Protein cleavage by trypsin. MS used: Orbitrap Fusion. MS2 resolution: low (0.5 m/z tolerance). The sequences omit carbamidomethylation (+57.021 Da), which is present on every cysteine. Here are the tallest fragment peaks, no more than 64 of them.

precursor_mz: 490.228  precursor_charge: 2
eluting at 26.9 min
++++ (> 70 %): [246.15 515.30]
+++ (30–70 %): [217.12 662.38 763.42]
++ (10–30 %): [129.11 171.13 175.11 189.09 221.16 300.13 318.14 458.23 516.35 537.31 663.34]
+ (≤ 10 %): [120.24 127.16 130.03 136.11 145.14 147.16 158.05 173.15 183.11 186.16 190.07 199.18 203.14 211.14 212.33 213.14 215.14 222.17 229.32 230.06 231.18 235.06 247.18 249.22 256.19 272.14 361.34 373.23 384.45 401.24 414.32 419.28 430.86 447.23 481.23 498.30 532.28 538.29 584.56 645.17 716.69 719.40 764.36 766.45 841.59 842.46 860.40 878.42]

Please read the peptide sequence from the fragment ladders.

The precursor appears at m/z 490.228 with charge 2+; its neutral mass is 978.441 Da.

Reading from the C-terminal end, the y series starts at water plus a proton (19.018):
y1 175.11: +156.09 = R
y2 246.15: +71.04 = A
y3 361.34: +115.19 = D
y4 458.23: +96.89 = P
y5 515.30: +57.07 = G
y6 662.38: +147.08 = F
y7 763.42: +101.04 = T
y8 878.42: +115.00 = D
How far from the last y ion to MH+? 101.03 = T

b series (read from the N-terminus; start 1.007, a proton):
b2 217.12: +216.11 = a mass that would fit D + T, or E + S
b3 318.14: +101.02 = T

Answer: the peptide is TDTFGPDAR, with calculated mass 978.441 Da.

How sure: 99%
Identified fragments:
m/z 175.11: y1 +R
m/z 246.15: y2 +A
m/z 361.34: y3 +D
m/z 458.23: y4 +P
m/z 515.30: y5 +G
m/z 662.38: y6 +F
m/z 763.42: y7 +T
m/z 878.42: y8 +D
m/z 217.12: b2 +TD
m/z 318.14: b3 +T
m/z 498.30: y5-NH3
m/z 860.40: y8-H2O
m/z 199.18: b2-H2O
m/z 300.13: b3-H2O
m/z 447.23: b4-H2O
m/z 189.09: a2
m/z 120.24: imm. F
m/z 516.35: y5 M+1
m/z 663.34: y6 M+1
m/z 764.36: y7 M+1